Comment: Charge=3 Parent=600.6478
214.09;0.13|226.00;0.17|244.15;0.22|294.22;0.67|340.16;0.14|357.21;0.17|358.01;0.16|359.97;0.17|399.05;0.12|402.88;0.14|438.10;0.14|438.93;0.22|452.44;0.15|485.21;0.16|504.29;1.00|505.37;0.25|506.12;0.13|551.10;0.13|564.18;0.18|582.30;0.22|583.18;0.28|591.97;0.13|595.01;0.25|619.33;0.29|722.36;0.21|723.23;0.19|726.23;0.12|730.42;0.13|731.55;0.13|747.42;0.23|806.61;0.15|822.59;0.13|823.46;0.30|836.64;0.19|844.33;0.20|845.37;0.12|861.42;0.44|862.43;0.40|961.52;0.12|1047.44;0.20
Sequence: QDIKNPGSVNQDPIFK (99%)
Modified residues: none; Formula: C79H126N22O26; Explained intensity: 54%; Observed mass: 1798.922 Da; Cleavage: one end was not made by the enzyme; Order not fixed by the main ion series: N5-G7, S8-V9, P13-I14, F15-K16
Explained peaks:
226.00	b2-18
244.15	b2
294.22	y2
340.16	b3-17
357.21	b3
485.21	b4
504.29	y4
505.37	y4+i
582.30	b5-17 or b11-18^2
595.01	p-18^3
619.33	y5
722.36	y13^2
747.42	y6
836.64	y15^2
861.42	y7
1047.44	y9

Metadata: Sample organism: Arabidopsis thaliana. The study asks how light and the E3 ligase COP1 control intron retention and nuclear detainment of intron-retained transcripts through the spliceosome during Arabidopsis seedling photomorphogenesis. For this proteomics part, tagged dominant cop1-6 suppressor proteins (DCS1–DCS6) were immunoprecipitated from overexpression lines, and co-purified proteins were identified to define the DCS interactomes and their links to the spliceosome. Proteins were proteolysed with trypsin. The instrument was Orbitrap Fusion, and the fragmentation method was HCD. Fragment tolerance: 0.5 m/z.